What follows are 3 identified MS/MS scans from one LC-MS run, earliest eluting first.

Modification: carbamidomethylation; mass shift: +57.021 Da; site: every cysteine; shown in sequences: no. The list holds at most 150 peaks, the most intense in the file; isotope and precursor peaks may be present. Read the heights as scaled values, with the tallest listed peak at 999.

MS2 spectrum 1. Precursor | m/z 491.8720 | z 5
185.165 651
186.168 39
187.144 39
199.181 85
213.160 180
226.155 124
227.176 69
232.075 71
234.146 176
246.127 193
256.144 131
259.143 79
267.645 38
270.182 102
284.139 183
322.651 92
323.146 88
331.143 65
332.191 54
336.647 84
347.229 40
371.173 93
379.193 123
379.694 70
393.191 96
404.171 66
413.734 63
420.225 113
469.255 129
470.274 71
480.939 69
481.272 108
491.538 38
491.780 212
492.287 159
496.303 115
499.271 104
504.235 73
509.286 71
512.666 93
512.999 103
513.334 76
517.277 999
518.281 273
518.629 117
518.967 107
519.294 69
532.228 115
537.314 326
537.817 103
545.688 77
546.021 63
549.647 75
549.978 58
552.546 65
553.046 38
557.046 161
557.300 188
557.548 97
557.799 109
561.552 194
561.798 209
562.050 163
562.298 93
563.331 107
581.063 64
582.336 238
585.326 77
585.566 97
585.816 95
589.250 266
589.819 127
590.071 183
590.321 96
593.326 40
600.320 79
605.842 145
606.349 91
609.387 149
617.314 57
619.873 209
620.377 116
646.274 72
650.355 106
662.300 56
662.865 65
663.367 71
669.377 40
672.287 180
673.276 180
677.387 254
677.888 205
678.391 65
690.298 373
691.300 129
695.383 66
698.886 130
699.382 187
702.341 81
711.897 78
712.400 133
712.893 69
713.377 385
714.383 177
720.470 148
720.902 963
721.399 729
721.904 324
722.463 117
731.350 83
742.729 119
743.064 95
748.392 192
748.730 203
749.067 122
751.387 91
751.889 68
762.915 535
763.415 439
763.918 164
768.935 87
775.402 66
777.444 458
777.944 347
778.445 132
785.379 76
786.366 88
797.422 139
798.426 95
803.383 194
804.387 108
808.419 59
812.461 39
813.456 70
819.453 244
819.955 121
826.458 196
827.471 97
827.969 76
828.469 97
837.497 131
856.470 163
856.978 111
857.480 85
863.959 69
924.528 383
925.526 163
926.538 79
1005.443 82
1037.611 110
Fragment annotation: 234.146 = y2, 420.225 = y3, 517.277 = y4, 259.143 = y4^2, 856.470 = y7, 563.331 = y9^2, 619.873 = y10^2, 677.387 = y11^2, 720.902 = y12^2, 480.939 = y12^3, 777.444 = y13^2, 518.629 = y13^3, 748.392 = y19^3, 213.160 = b2, 499.271 = y4-H2O, 711.897 = y12-H2O^2, 768.935 = y13-NH3^2, 819.453 = y14-NH3^2, 256.144 = b4-H2O^2, 713.377 = b13-H2O^2, 185.165 = a2, 371.173 = internal-PWS, 404.171 = internal-CRS, 496.303 = internal-RNPK, 509.286 = internal-PKPW, 532.228 = internal-CRSQ, 186.168 = a2 iso1, 481.272 = y12^3 iso1, 518.281 = y4 iso1, 518.967 = y13^3 iso1, 620.377 = y10^2 iso1, 677.888 = y11^2 iso1, 678.391 = y11^2 iso2, 712.400 = y12-H2O^2 iso1, 721.399 = y12^2 iso1, 721.904 = y12^2 iso2, 748.730 = y19^3 iso1, 749.067 = y19^3 iso2, 777.944 = y13^2 iso1, 778.445 = y13^2 iso2, 819.955 = y14-NH3^2 iso1, 857.480 = y7 iso1
Shortlist:
  VLCRSQGTLSDLLRNPKPWSK | very strong
Error: +2.9 ppm | Order taken from the database: V1-L2, C3-T8, L13-R14, N15-K17, S20-K21

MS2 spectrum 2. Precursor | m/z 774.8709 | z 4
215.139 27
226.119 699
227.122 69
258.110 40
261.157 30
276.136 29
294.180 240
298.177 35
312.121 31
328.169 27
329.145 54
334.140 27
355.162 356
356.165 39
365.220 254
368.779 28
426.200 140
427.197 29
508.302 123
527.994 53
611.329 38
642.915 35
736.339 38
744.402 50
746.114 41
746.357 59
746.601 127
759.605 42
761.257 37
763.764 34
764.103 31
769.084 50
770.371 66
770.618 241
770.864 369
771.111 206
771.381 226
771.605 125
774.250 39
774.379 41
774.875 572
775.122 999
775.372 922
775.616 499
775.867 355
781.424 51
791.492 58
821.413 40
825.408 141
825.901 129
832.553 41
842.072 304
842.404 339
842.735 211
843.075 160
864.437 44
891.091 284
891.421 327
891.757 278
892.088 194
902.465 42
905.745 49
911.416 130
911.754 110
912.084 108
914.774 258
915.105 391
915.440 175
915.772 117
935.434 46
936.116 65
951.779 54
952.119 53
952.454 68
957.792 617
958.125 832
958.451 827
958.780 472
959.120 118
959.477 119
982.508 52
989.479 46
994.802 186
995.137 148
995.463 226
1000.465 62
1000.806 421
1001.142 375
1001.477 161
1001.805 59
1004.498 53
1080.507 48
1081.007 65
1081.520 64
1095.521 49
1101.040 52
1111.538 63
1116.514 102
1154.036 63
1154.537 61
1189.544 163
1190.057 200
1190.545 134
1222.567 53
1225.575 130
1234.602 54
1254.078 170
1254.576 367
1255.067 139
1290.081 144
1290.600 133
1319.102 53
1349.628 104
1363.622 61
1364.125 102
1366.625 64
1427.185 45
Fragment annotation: 294.180 = y2, 365.220 = y3, 1116.514 = y10, 825.408 = y14^2, 842.072 = y22^3, 891.091 = y23^3, 914.774 = y24^3, 957.792 = y25^3, 1000.465 = y26^3, 226.119 = b2, 355.162 = b3, 426.200 = b4, 1366.625 = b24^2, 911.416 = b24^3, 1254.576 = y11-H2O, 1225.575 = y21-NH3^2, 1254.078 = y22-NH3^2, 1427.185 = y25-H2O^2, 770.371 = prec-H2O^4, 770.618 = prec-NH3^4, 774.875 = prec^4, 215.139 = internal-TL, 258.110 = internal-QE, 276.136 = internal-AFG, 329.145 = internal-QEA, 334.140 = internal-GFE, 227.122 = b2 iso1, 356.165 = b3 iso1, 770.864 = prec-NH3^4 iso1, 771.111 = prec-NH3^4 iso2, 775.122 = prec^4 iso1, 775.372 = prec^4 iso2, 775.616 = prec^4 iso3, 842.404 = y22^3 iso1, 842.735 = y22^3 iso2, 843.075 = y22^3 iso3, 891.421 = y23^3 iso1, 891.757 = y23^3 iso2, 892.088 = y23^3 iso3, 911.754 = b24^3 iso1, 912.084 = b24^3 iso2, 915.105 = y24^3 iso1, 915.440 = y24^3 iso2, 915.772 = y24^3 iso3, 958.125 = y25^3 iso1, 958.451 = y25^3 iso2, 958.780 = y25^3 iso3
Shortlist:
  PQEAFGFEQAARDYTLRTFGEMADAFK | strong
Error: +3.2 ppm | Protein match: Lysine-specific demethylase 5B (KDM5B, Q9UGL1) | Position in protein: 364-390 | Order taken from the database: G6-D13, Y14-R17, T18-D24, F26-K27

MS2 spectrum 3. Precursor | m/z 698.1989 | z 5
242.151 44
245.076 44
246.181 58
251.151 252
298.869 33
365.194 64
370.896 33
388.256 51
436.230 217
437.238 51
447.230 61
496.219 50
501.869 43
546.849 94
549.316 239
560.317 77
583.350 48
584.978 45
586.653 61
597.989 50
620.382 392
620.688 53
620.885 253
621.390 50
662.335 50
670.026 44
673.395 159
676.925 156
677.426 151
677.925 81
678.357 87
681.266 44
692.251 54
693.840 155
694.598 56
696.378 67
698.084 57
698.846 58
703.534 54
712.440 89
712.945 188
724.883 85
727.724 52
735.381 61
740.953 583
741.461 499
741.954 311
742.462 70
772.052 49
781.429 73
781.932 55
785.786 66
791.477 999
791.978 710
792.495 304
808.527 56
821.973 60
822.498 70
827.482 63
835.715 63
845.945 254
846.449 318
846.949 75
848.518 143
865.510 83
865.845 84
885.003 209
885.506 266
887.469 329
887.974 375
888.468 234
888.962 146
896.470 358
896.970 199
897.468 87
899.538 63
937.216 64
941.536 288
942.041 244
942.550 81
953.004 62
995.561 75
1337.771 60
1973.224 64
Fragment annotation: 246.181 = y2, 388.256 = y4, 808.527 = y8, 546.849 = y10^2, 620.382 = y11^2, 676.925 = y12^2, 712.440 = y13^2, 740.953 = y14^2, 791.477 = y15^2, 822.498 = y23^3, 251.151 = b2, 365.194 = b3, 436.230 = b4, 549.316 = b5, 678.357 = b6, 735.381 = b7, 447.230 = b9^2, 724.883 = b14^2, 781.429 = b15^2, 845.945 = b16^2, 896.470 = b17^2, 597.989 = b17^3, 953.004 = b18^2, 887.469 = b17-H2O^2, 694.598 = prec-NH3^5, 242.151 = internal-QL, 437.238 = b4 iso1, 620.885 = y11^2 iso1, 621.390 = y11^2 iso2, 677.426 = y12^2 iso1, 677.925 = y12^2 iso2, 712.945 = y13^2 iso1, 741.461 = y14^2 iso1, 781.932 = b15^2 iso1, 791.978 = y15^2 iso1, 846.449 = b16^2 iso1, 846.949 = b16^2 iso2, 887.974 = b17-H2O^2 iso1, 896.970 = b17^2 iso1, 897.468 = b17^2 iso2
Shortlist:
  LHNAIEGGTQLSRALETLTGALFQRPPLIAAVK selected as M+1 | strong
Protein match: H/ACA ribonucleoprotein complex subunit DKC1 (DKC1, O60832) | Position in protein: 159-191 | Order taken from the database: L1-H2, G8-T9, L11-A14, Q24-R25, P26-I29, V32-K33

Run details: Material from Homo sapiens was analysed. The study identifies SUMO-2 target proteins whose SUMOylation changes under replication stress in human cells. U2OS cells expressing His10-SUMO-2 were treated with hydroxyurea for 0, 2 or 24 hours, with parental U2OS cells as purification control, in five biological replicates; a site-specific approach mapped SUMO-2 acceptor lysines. Sample conditions: strain: U2OS; treatment: hydroxyurea; time: 24 h; extract: His10-SUMO-2 conjugate purification (denaturing). Proteolysis was carried out with trypsin. Dissociation method: HCD.